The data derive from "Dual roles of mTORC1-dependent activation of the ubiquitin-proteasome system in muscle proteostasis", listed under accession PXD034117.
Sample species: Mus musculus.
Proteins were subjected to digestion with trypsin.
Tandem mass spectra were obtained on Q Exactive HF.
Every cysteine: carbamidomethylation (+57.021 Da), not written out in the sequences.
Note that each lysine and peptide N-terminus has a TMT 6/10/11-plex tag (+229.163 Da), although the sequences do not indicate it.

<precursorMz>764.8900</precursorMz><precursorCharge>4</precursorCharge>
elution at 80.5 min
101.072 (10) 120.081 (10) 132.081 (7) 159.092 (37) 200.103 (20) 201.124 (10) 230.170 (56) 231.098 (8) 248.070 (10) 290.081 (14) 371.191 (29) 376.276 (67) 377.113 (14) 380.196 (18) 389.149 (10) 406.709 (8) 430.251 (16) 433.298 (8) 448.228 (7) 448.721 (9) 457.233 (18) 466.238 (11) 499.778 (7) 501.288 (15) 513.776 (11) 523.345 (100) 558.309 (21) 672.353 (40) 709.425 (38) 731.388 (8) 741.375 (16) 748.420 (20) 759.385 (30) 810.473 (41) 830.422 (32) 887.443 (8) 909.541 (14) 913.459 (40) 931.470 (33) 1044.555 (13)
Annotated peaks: 376.28 (y1+), 523.35 (y2+), 709.43 (y3+), 810.47 (y4+), 909.54 (y5+), 430.25 (b2+), 501.29 (b3+), 558.31 (b4+), 672.35 (b5+), 759.39 (b6+), 830.42 (b7+), 931.47 (b8+), 1044.56 (b9+), 741.38 (b6-H2O+), 913.46 (b8-H2O+), 731.39 (a6+), 200.10 (internal AQ), 201.12 (internal LS), 231.10 (internal TE), 248.07 (internal SC), 290.08 (internal CE), 377.11 (internal SCE), 389.15 (internal CEV), 101.07 (immonium Q), 120.08 (immonium F), 159.09 (immonium W), 230.17 (cleaved tag)
Candidates, best first:
- AEAGNSATLSCEVAQAQTEVTWFK, near certain, 99%
Mods: only the fixed ones
Calculated mass: 3055.5326 Da
Error: -0.6 ppm
Intensity explained: 82%
Backbone bonds with an ion: 13 of 23
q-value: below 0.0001
From protein: Obscurin (Obscn, A2AAJ9)
Species: Mus musculus
Precursor neutral mass: 3055.531 Da